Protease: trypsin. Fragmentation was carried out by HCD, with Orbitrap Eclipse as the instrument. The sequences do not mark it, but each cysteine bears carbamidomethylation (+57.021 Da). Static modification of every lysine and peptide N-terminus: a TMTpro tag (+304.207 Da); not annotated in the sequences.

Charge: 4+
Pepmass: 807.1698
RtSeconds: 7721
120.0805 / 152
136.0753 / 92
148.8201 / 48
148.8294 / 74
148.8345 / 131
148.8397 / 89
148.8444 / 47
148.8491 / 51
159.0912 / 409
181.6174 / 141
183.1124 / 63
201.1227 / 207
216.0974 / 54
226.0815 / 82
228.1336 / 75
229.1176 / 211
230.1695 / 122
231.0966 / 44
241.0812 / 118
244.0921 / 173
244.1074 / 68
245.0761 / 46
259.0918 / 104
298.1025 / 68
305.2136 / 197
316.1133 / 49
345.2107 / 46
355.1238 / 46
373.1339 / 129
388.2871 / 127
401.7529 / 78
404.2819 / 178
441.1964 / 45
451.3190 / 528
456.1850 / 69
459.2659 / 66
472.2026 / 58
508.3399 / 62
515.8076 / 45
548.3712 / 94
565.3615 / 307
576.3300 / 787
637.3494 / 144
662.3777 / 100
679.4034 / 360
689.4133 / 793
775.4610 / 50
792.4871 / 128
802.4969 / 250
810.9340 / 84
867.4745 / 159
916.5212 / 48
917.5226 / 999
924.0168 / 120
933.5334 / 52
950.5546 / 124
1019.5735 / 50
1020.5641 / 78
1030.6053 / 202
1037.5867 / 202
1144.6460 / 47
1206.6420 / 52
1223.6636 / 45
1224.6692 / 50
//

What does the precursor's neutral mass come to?
Subtract 1.00728 from the m/z and multiply the result by 4: 3224.650 Da.

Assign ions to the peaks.
159.0912: imm. W
201.1227: DI-CO internal
216.0974: NE-CO internal
226.0815: NE-H2O internal
228.1336: IN internal
229.1176: DI internal
231.0966: EE-CO internal
241.0812: EE-H2O internal
244.0921: NE internal
244.1074: GW internal
259.0918: EE internal
298.1025: EEG-H2O internal
305.2136: cleaved tag
316.1133: EEG internal
355.1238: NEE-H2O internal
373.1339: NEE internal
404.2819: b1
451.3190: y1
472.2026: DINE internal
565.3615: y2
576.3300: b3
662.3777: y3-NH3
679.4034: y3
689.4133: b4
775.4610: y4-NH3
792.4871: y4
802.4969: b5
917.5226: b6
933.5334: y6-NH3
950.5546: y6
1019.5735: y7-H2O
1020.5641: y7-NH3
1030.6053: b7
1037.5867: y7
1144.6460: b8
1206.6420: y8-NH3
1223.6636: y8
1224.6692: y8 isotope

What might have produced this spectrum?
VGDIIDINEEVEEGWWSGTLNNK (prob. 0.99)

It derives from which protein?
CD2-associated protein (CD2AP, Q9Y5K6), residues 131 to 153.

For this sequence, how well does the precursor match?
Theory gives m/z 807.1694; the error is then +0.4 ppm.

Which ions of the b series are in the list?
b1, b3, b4, b5, b6, b7 and b8.

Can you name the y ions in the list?
y1, y2, y3, y4, y6, y7 and y8.